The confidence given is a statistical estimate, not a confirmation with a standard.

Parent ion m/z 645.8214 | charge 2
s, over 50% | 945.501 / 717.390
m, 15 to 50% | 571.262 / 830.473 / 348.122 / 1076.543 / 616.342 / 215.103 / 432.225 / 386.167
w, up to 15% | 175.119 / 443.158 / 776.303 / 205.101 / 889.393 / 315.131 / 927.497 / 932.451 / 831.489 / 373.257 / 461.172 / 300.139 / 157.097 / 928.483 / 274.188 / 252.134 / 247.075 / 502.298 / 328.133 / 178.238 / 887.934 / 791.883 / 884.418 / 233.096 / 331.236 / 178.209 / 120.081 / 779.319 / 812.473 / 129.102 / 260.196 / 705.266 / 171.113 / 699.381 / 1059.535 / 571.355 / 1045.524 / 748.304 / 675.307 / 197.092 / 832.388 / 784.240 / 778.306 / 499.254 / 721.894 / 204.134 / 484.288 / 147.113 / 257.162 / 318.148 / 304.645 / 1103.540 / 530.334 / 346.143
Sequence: [Acetyl]-ATMDLTNEVVR
Confidence in the match: confident
Molecular formula: C53H91N15O20S; Monoisotopic mass: 1289.6286 Da; Mass error: -0.2 ppm; Explained intensity: 68%; Bonds covered: 9 of 10; Source protein: IQ motif and SEC7 domain-containing protein 1 isoform X2 (LOC113507659, A0A7E5X1U3); Position in protein: 2-12; Species: Trichoplusia ni; Order not fixed by the main ion series: A1-T2
Interpreted peaks: 175.119 (y1), 197.092 (b2-H2O), 205.101 (int. TM-CO), 215.103 (b2), 233.096 (int. TM), 247.075 (int. MD), 257.162 (y2-NH3), 274.188 (y2), 318.148 (a3), 328.133 (b3-H2O), 346.143 (b3), 348.122 (int. TMD), 373.257 (y3), 443.158 (b4-H2O), 461.172 (b4), 484.288 (y4-H2O), 502.298 (y4), 616.342 (y5), 675.307 (b6), 699.381 (y6-H2O), 717.390 (y6), 830.473 (y7), 927.497 (y8-H2O), 928.483 (y8-NH3), 945.501 (y8), 1076.543 (y9)

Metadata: The study covers Spodoptera frugiperda and Trichoplusia ni. Experimental condition: strain: High Five; material: cells; extract: tryptic peptides, high pH reversed-phase prefractionated; method: MaxQuant Andromeda peak list, HCD FTMS. The digest was prepared with trypsin. These are deconvoluted peaks, so an ion of higher charge, the precursor included, can appear at its 1+ m/z.